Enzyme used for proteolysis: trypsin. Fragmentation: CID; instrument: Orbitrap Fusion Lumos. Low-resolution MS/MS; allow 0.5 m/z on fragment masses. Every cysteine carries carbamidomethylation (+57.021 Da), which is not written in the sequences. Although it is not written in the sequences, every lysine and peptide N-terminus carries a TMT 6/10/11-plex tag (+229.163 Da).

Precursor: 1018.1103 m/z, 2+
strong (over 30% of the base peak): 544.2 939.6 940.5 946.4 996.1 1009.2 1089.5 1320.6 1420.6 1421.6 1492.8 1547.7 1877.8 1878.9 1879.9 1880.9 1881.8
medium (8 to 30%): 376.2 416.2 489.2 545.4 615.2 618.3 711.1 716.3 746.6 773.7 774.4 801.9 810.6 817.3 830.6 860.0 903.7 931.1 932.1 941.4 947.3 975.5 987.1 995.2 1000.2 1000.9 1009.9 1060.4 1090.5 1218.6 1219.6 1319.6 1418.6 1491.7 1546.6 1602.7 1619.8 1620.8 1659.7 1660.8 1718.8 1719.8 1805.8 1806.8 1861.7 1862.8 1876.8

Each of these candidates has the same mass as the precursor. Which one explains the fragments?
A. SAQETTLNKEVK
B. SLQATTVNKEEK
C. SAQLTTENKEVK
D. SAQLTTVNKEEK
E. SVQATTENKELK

The answer is E, SVQATTENKELK. Matched ions (b and y): 7 for A, 5 for B, 6 for C, 5 for D and 26 for E.

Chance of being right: 0.99
Annotation:
- 1009.2: precursor-18^2
- 1089.5: y5
- 1420.6: y8
- 1421.6: y8+i
- 544.2: b3
- 1547.7: b10+i
- 1492.8: y9+i
- 946.4: b7
- 860.0: y11^2
- 1491.7: y9
- 1660.8: b11+i
- 1319.6: y7
- 1546.6: b10
- 1090.5: y5+i
- 615.2: b4
- 376.2: y1
- 1659.7: b11
- 489.2: y2
- 746.6: y9^2
- 975.5: y4
- 1620.8: y10+i
- 947.3: b7+i
- 1619.8: y10
- 1218.6: y6
- 810.6: y10^2
- 716.3: b5
- 618.3: y3
- 545.4: b3+i
- 416.2: b2
- 1060.4: b8
- 817.3: b6
- 1219.6: y6+i
- 1719.8: y11+i
- 711.1: y8^2
- 1718.8: y11
- 1602.7: y10-17